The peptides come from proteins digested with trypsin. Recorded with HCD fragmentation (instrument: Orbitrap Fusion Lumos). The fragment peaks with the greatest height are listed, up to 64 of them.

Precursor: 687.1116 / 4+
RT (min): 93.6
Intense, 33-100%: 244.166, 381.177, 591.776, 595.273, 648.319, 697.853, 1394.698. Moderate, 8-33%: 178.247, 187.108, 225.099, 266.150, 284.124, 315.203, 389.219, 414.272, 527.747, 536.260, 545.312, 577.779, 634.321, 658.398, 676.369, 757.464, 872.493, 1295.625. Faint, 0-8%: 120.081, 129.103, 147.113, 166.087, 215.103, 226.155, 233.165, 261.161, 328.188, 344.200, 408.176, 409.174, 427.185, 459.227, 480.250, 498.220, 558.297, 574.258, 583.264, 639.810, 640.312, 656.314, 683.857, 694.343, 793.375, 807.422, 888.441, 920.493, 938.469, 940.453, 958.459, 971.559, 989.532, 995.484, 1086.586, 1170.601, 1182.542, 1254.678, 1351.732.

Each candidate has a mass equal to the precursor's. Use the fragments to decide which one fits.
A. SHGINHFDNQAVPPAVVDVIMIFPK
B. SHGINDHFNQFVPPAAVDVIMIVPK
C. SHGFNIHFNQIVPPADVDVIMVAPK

Candidate C, SHGFNIHFNQIVPPADVDVIMVAPK. Looking at matched b and y ions, we get 4 for A, 4 for B and 23 for C.

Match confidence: 99%
Ion assignments: 120.081 F immonium, 129.103 y1-H2O, 147.113 y1, 187.108 int DV-CO, 215.103 int DV, 225.099 b2, 226.155 y2-H2O, 244.166 y2, 266.150 int PPA, 284.124 int PAD, 315.203 y3, 328.188 int DVI, 344.200 int VIM, 381.177 int PPAD, 414.272 y4, 459.227 int DVIM, 498.220 int PADVD, 527.747 b9²⁺, 545.312 y5, 583.264 b10-NH3²⁺, 591.776 b10²⁺, 595.273 int PPADVD, 639.810 b11-NH3²⁺, 640.312 b11-NH3²⁺+i, 648.319 b11²⁺, 656.314 b6, 658.398 y6, 676.369 y13²⁺, 697.853 b12²⁺, 757.464 y7, 793.375 b7, 872.493 y8, 971.559 y9, 1086.586 y10, 1182.542 b10, 1254.678 y12, 1295.625 b11, 1351.732 y13, 1394.698 b12